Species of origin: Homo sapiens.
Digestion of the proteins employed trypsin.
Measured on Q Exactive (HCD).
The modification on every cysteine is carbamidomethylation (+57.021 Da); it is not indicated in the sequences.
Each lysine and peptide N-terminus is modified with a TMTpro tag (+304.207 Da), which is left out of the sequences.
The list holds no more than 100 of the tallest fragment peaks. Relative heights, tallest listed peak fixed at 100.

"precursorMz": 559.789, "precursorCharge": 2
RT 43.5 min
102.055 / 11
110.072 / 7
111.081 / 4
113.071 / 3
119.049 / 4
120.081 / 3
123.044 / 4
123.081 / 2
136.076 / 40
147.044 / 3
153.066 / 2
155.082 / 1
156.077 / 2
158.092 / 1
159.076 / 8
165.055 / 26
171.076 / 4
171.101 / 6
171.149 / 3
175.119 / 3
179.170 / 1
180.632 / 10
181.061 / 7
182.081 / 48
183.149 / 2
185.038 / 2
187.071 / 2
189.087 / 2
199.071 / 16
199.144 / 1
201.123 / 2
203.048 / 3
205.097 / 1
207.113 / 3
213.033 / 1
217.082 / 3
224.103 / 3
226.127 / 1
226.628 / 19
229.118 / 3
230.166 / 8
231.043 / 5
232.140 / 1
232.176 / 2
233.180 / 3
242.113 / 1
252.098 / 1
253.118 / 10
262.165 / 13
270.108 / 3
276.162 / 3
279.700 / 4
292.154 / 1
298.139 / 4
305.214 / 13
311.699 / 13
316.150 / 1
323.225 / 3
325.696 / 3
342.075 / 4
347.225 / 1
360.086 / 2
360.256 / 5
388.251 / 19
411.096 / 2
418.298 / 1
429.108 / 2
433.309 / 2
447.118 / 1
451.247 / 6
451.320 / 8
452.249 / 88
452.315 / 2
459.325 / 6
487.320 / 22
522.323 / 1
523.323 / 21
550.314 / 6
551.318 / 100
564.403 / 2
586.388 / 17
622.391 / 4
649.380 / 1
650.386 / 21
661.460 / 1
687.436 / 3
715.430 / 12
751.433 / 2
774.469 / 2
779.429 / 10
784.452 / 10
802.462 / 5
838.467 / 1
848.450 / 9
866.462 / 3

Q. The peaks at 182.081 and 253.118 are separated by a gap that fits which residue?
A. The match is alanine (A): gap 71.037, residue mass 71.037.

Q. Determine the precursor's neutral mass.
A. It is 1117.563 Da, since (m/z − 1.00728) × 2 gives that value.

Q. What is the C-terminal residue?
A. Y, that is, tyrosine.

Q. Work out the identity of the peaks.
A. 182.081 y1 | 253.118 y2 | 452.249 b1 | 551.318 b2 | 650.386 b3 | 779.429 b4 | 866.462 b5 | 487.320 b2-CH4SO | 586.388 b3-CH4SO | 715.430 b4-CH4SO | 802.462 b5-CH4SO | 848.450 b5-H2O | 523.323 a2 | 622.391 a3 | 751.433 a4 | 838.467 a5 | 159.076 int. SA | 171.149 int. VV-CO | 189.087 int. ES-CO | 199.071 int. ES-H2O | 199.144 int. VV | 201.123 int. VE-CO | 217.082 int. ES | 229.118 int. VE | 298.139 int. VES-H2O | 316.150 int. VES | 102.055 imm. E | 136.076 imm. Y | 305.214 cleaved tag

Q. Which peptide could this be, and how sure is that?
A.
#1 M[Oxidation]VVESAY (secure)

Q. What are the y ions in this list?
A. y1 and y2.

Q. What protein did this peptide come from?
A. L-lactate dehydrogenase B chain (LDHB, P07195), residues 234 to 240.